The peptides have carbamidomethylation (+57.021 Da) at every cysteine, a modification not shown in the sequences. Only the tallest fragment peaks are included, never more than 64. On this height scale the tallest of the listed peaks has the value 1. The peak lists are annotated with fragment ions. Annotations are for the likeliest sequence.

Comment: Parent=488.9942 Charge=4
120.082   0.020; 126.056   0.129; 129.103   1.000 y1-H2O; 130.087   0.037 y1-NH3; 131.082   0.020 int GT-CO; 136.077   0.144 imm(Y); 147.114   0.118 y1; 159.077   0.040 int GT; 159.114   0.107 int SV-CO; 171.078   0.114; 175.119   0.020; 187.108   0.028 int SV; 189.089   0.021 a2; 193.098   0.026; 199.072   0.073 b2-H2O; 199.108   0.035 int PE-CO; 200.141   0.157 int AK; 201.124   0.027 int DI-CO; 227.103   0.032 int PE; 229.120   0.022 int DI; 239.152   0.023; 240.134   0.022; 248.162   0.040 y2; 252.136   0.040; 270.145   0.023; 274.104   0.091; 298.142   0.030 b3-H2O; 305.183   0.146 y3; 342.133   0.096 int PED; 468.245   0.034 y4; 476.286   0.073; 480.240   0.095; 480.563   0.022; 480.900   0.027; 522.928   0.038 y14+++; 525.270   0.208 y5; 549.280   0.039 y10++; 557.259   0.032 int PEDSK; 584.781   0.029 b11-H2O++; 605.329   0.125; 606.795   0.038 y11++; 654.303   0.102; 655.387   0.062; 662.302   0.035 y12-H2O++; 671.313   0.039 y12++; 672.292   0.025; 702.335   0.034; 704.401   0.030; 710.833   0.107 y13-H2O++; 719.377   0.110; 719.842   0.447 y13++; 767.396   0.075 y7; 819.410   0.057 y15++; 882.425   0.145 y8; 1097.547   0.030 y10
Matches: {"ESVAKPEDSKDIEGYGTK": "99%"}
Elemental formula: C83H133N21O33
Calculated monoisotopic mass: 1951.9375 Da
Error: +5.2 ppm
Intensity explained: 74%
Cleavages seen: 13 of 17
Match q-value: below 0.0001
Precursor neutral mass: 1951.948 Da

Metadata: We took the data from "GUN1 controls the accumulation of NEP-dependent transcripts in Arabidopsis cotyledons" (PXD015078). The sample was prepared from Arabidopsis thaliana. Recorded for this sample: strain: Col-0; genotype: wild type; material: seedlings (cotyledons); treatment: lincomycin; time: 6 days after sowing; extract: soluble protein fraction. The protease here was trypsin. Tandem mass spectra were obtained on Q Exactive.